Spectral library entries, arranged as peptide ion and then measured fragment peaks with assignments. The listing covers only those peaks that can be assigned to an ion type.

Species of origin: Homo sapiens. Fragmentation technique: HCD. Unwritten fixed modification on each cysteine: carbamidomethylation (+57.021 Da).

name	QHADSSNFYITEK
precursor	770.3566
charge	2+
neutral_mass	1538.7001
m/z,norm. int.,annotation
110.072,12,immonium H
120.081,2,immonium F
129.103,11,y1-H2O
130.087,4,y1-NH3
136.076,14,immonium Y
147.113,20,y1
248.115,19,b2-H2O
249.098,51,b2-NH3
258.145,10,y2-H2O
266.124,11,b2
276.156,4,y2
319.152,2,b3-H2O
320.136,14,b3-NH3
337.159,3,b3
377.203,29,y3
434.181,3,b4-H2O
435.168,11,b4-NH3
490.291,10,y4
522.192,3,b5-NH3
653.351,4,y5
706.332,9,y12++
761.341,100,p-H2O++
869.356,3,b8-H2O
870.344,8,b8-NH3
1001.481,4,y8
1032.416,4,b9-H2O
1033.409,9,b9-NH3
1088.529,12,y9
1145.493,5,b10-H2O
1203.542,14,y10
1274.588,18,y11
END
Match probability: 99%

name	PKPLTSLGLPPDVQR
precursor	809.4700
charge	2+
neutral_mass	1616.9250
m/z,norm. int.,annotation
175.119,5,y1
183.150,4,int. PL-CO
211.145,5,int. PL
226.156,16,b2
294.180,5,int. PLT-H2O
312.193,7,int. PLT
402.247,33,y3
517.277,5,y4
694.353,5,y6-NH3
711.381,100,y6
824.465,6,y7
881.491,57,y8
907.567,13,b9
994.568,5,y9
1081.604,23,y10
1182.654,12,y11
1392.794,32,y13
END
Match probability: 99%

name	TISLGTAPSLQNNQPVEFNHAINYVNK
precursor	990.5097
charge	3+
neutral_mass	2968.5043
m/z,norm. int.,annotation
215.139,31,b2
261.156,17,y2
284.161,30,b3-H2O
302.171,21,b3
360.224,9,y3
367.197,7,y6-NH3++
397.246,10,b4-H2O
426.235,8,int. PSLQ
454.266,7,b5-H2O
626.353,22,b7-H2O
637.331,20,y5
654.321,8,int. PSLQNN
750.419,10,y6
772.896,9,y13++
773.397,14,y13++ isotope
821.458,11,y7
950.965,8,y16++
958.513,10,y8
1006.491,7,y17-NH3++
1071.544,7,y18++
1155.071,32,y20-NH3++
1163.583,100,y20++
1199.103,20,y21++
1219.625,13,y10
1249.624,20,y22++
1278.149,19,y23++
1348.662,11,y11
1369.680,9,y25-NH3++
1544.785,50,y13
1900.934,8,y16
END
Match probability: 99%

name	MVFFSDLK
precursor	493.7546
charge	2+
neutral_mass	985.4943
m/z,norm. int.,annotation
72.081,24,immonium V
84.081,13,immonium K-NH3
86.097,54,immonium L/I
88.040,4,immonium D
104.053,35,immonium M
120.081,32,immonium F
129.102,17,y1-H2O
130.086,11,y1-NH3
147.112,16,y1
203.121,100,a2
219.149,3,int. VF-CO
231.116,24,b2
242.187,1,y2-H2O
247.143,1,int. VF
260.197,26,y2
267.148,9,int. FF-CO
295.145,5,int. FF
316.150,2,int. SDL
350.135,6,int. FSD
375.225,2,y3
462.257,11,y4
497.202,6,int. FFSD
609.323,11,y5
738.383,1,y6-H2O
756.392,38,y6
855.456,5,y7
END
Match probability: 99%